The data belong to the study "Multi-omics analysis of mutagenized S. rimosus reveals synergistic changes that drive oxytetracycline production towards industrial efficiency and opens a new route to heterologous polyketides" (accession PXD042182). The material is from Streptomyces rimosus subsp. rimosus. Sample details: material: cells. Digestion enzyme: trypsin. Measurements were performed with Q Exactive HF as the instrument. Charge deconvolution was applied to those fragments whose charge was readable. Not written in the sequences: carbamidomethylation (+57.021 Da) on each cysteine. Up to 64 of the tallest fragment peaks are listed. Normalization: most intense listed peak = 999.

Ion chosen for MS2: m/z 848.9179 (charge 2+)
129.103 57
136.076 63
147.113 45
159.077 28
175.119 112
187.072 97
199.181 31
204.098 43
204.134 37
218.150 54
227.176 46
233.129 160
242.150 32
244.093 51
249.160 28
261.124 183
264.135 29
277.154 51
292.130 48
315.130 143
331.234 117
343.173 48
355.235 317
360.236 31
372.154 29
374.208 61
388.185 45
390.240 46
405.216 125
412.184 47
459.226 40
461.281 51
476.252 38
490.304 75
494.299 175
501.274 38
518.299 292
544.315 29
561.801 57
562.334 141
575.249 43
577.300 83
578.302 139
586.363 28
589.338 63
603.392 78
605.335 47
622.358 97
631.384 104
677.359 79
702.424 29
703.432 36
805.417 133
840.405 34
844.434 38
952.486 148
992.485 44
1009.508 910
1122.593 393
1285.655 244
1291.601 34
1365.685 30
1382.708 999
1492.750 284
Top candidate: ADQPYLGFQDTTGKR, probability 99%
Modified residues: none; Mass error: -0.2 ppm; Share of listed intensity explained: 66%; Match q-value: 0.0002; Protein match: ABC transporter glutamine-binding protein GlnH (glnH3, A0ABY3Z228); Protein positions: 72-86; Species: Streptomyces rimosus; Neutral mass: 1695.821 Da; Residues the ladder does not order: A1-D2, G13-K14
Marked peaks: 1382.708 [y12] | 1009.508 [y9] | 1122.593 [y10] | 1492.750 [y13-H2O] | 1285.655 [y11] | 261.124 [PY internal] | 233.129 [PY-CO internal] | 952.486 [y8] | 315.130 [b3] | 562.334 [y5] | 578.302 [PYLGF internal] | 805.417 [y7] | 175.119 [y1] | 187.072 [b2] | 677.359 [y6] | 136.076 [imm Y] | 374.208 [PYL internal] | 561.801 [y10 2+] | 244.093 [DQ internal] | 277.154 [YL internal] | 461.281 [y4] | 412.184 [b4] | 992.485 [y9-NH3] | 575.249 [b5] | 840.405 [precursor-NH3 2+] | 360.236 [y3] | 1365.685 [y12-NH3] | 544.315 [y5-H2O] | 159.077 [a2] | 249.160 [YL-CO internal]